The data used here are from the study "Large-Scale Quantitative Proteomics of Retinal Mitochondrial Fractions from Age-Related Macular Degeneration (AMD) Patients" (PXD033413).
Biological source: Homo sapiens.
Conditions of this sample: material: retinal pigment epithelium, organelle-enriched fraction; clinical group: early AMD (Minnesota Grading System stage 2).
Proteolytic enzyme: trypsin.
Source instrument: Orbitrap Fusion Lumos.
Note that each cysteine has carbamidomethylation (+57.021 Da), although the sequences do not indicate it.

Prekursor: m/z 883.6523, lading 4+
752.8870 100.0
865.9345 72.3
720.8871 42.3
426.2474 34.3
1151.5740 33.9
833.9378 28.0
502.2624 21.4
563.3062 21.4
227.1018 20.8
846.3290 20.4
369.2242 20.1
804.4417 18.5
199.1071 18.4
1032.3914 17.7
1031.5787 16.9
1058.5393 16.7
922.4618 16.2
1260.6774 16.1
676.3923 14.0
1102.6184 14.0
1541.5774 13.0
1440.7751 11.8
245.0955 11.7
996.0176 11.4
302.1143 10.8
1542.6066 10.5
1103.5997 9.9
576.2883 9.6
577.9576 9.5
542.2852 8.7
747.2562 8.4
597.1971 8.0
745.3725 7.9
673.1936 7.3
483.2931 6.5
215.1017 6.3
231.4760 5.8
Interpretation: VDSDDQWGEYSCVFLPEPM[Oxidation]GTANIQLHGPPR (99%)
Theoretical neutral mass: 3530.5871 Da; Precursor error: -2.0 ppm; Bonds covered: 15 of 30; From protein: Basigin (BSG, P35613); Species: Homo sapiens; Observed mass: 3530.580 Da; Residues the ladder does not order: V1-D2, S3-W7, G8-E9, Y10-V13, P16-E17, P18-M19, G20-T21, N23-I24, P29-R31
Ion assignments: y14^2 (752.8870), y16^2 (865.9345), y14-CH4SO^2 (720.8871), y4 (426.2474), y16-CH4SO^2 (833.9378), y14^3 (502.2624), y5 (563.3062), internal-PE (227.1018), b7 (846.3290), y3 (369.2242), y7 (804.4417), internal-PE-CO (199.1071), b9 (1032.3914), y9 (1031.5787), y17^2 (922.4618), y12 (1260.6774), y6 (676.3923), y10 (1102.6184), b13 (1541.5774), y14-CH4SO (1440.7751), internal-PM[Oxidation] (245.0955), y18^2 (996.0176), b2 (215.1017)